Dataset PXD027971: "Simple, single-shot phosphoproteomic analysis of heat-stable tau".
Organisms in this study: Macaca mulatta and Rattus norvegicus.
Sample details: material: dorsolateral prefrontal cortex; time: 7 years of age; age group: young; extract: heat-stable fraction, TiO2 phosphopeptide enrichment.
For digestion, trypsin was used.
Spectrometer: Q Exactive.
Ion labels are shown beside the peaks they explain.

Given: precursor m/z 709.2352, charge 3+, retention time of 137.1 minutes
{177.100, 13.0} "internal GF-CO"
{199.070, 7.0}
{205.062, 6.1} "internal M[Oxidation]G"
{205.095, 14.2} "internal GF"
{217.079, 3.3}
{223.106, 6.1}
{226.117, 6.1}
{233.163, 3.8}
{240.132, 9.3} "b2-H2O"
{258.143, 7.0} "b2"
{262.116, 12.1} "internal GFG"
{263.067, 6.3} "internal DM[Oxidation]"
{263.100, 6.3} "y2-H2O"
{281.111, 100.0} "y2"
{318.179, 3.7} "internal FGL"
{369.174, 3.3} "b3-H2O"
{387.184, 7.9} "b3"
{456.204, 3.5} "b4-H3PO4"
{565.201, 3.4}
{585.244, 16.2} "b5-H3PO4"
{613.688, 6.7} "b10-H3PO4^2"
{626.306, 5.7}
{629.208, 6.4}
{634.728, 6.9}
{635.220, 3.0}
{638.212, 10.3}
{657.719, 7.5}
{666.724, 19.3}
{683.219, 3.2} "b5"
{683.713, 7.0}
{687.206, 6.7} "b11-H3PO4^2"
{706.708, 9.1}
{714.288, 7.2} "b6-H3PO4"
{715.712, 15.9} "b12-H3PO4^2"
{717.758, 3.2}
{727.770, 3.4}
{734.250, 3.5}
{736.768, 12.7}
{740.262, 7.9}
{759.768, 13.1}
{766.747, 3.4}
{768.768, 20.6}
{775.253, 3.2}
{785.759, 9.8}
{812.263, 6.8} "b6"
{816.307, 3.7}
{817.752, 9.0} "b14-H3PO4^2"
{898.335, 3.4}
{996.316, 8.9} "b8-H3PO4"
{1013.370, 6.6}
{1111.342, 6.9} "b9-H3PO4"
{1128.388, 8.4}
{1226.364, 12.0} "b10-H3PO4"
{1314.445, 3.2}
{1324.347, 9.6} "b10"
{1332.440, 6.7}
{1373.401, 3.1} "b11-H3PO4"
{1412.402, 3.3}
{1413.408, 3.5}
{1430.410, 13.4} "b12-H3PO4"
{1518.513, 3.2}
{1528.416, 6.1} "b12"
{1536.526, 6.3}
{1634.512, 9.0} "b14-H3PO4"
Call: KEES[Phospho]EES[Phospho]DDDM[Oxidation]GFGLFD
Conf.: confident
Molecular formula: C81H118N18O43P2S | Calculated mass: 2124.6796 Da | Matched intensity: 59% | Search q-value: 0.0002 | Order not fixed by the main ion series: K1-E2, S4-E5, S7-D10, M11-G12, F13-L15, F16-D17